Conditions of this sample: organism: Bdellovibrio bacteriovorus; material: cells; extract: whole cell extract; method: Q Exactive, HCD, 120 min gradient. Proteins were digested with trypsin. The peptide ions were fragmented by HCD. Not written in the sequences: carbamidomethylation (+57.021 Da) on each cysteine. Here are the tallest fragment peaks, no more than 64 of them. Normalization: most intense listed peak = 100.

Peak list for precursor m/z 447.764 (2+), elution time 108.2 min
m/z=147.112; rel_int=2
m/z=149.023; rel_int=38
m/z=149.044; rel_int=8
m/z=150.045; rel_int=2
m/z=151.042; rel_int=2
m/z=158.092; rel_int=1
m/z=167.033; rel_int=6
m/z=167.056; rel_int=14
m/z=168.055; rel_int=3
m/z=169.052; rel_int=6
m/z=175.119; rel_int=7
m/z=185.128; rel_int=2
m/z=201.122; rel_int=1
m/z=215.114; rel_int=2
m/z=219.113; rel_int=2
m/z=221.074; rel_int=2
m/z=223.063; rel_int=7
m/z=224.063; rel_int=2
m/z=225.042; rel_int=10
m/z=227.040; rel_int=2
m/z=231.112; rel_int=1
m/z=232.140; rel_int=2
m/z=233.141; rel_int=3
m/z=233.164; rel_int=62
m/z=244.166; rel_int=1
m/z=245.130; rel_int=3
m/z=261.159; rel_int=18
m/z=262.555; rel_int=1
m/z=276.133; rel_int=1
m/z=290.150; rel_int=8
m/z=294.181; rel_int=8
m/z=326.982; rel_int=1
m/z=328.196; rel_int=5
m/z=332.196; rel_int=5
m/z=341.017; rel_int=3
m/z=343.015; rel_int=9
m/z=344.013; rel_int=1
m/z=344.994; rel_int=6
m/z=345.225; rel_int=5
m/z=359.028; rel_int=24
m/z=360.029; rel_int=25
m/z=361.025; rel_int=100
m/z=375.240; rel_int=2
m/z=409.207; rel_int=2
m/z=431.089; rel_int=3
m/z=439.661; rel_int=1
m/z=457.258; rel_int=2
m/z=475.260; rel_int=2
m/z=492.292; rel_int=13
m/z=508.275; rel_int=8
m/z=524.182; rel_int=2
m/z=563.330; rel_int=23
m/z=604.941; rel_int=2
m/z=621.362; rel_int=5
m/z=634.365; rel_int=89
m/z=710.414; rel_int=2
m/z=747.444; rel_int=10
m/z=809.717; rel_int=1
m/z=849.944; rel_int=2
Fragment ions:
  175.119 y(1)
  232.140 y(2)
  345.225 y(3)
  492.292 y(4)
  563.330 y(5)
  634.365 y(6)
  747.444 y(7)
  261.159 b(2)
  332.196 b(3)
  158.092 y(1)-NH3
  215.114 y(2)-NH3
  328.196 y(3)-NH3
  233.164 a(2)
  185.128 internal LA
  219.113 internal AF
  290.150 internal AAF
Candidate peptides:
#1 FLAAFIGR | firm
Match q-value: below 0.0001
Observed mass: 893.513 Da